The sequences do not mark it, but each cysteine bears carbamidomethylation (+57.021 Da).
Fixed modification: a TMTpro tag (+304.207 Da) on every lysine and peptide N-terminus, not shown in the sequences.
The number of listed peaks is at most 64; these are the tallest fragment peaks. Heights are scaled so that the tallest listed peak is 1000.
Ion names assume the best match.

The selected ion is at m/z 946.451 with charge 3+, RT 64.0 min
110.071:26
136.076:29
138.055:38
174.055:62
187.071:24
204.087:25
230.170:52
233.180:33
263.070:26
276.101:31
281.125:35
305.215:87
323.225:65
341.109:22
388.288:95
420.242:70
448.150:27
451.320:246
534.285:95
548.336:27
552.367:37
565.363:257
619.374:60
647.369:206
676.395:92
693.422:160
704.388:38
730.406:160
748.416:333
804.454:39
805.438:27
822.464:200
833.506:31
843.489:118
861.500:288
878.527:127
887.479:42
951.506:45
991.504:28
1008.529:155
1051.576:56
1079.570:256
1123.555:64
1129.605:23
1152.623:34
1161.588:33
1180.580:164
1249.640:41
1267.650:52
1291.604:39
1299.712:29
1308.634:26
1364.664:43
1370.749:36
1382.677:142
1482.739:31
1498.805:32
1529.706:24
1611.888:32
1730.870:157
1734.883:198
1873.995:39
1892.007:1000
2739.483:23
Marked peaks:
| m/z | ion |
|---|---|
| 451.32 | y1+ +K |
| 565.36 | y2+ +N |
| 693.42 | y3+ +Q |
| 822.46 | y4+ +E |
| 951.51 | y5+ +E |
| 1008.53 | y6+ +G |
| 1123.56 | y7+ +D |
| 1180.58 | y8+ +G |
| 1308.63 | y9+ +Q |
| 420.24 | b1+ +D |
| 534.29 | b2+ +N |
| 647.37 | b3+ +L |
| 748.42 | b4+ +T |
| 861.50 | b5+ +L |
| 1079.57 | b6+ +W(diox) |
| 1267.65 | b8+ +TS |
| 1382.68 | b9+ +D |
| 1529.71 | b10+ +M(ox) |
| 548.34 | y2-NH3+ |
| 676.40 | y3-NH3+ |
| 804.45 | y4-H2O+ |
| 805.44 | y4-NH3+ |
| 991.50 | y6-NH3+ |
| 1291.60 | y9-NH3+ |
| 730.41 | b4-H2O+ |
| 843.49 | b5-H2O+ |
| 1249.64 | b8-H2O+ |
| 1364.66 | b9-H2O+ |
| 619.37 | a3+ |
| 833.51 | a5+ |
| 1051.58 | a6+ |
| 187.07 | int(GE) |
| 263.07 | int(DM(ox)) |
| 276.10 | int(M(ox)Q) |
| 448.15 | int(DM(ox)QG) |
| 305.22 | whole tag |
Sequence: DNLTLW(diox)TSDM(ox)QGDGEEQNK (confidence 0.90)
Calculated mass: 2836.3318 Da | Share of listed intensity explained: 61% | Species: Rattus norvegicus | Order not fixed by the main ion series: T7-S8

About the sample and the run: In terms of species, the sample is from Rattus norvegicus. Sample details: material: hippocampus; time: aged (70 weeks old at start); tmt mix: ethanol gavage and water gavage rats; fraction: 16. Peptides were generated by digestion with trypsin. What were the spectra measured on? Q Exactive HF.